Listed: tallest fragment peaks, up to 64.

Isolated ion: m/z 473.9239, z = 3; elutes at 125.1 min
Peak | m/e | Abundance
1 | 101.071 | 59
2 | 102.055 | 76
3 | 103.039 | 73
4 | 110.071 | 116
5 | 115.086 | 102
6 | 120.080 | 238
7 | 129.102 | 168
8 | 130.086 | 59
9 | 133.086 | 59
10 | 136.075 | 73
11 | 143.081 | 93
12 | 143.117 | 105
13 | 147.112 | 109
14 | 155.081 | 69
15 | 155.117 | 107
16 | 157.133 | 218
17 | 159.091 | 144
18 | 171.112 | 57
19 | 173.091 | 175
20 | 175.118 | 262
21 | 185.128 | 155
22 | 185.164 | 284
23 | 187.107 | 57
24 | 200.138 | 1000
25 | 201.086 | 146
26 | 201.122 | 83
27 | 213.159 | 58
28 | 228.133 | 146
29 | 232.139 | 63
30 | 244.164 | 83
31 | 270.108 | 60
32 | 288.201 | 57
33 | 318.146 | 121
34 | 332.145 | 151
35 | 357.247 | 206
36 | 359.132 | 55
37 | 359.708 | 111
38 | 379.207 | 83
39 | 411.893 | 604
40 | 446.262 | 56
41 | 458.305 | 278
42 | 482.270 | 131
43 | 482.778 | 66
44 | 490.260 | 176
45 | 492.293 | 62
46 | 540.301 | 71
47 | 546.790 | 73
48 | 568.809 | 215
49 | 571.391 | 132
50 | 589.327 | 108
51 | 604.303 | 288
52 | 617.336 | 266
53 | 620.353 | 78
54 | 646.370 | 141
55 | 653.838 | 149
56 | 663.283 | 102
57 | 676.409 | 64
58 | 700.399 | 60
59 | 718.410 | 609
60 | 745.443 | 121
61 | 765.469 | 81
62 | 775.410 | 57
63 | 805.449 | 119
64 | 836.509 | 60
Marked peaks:
| m/z | ion |
|---|---|
| 175.118 | y1 +R |
| 232.139 | y2 +G |
| 379.207 | y3 +F |
| 492.293 | y4 +L |
| 620.353 | y5 +Q |
| 482.270 | y8^2+ +SAK[Carbamidomethyl] |
| 546.790 | y9^2+ +E |
| 604.303 | y10^2+ +D |
| 653.838 | y11^2+ +V |
| 213.159 | b2 +IV |
| 185.164 | a2 |
| 101.071 | imm Q |
| 102.055 | imm E |
| 120.080 | imm F |
Peptide call: IVDESAK[Carbamidomethyl]QLFGR
Estimated probability: 70%
Could also be: none
Observed mass: 1418.750 Da

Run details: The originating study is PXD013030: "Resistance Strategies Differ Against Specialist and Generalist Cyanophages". Conditions of this sample: organism: Synechococcus; treatment: cyanophage infection. Proteins were digested with trypsin. Spectra from Q Exactive, fragmentation method HCD.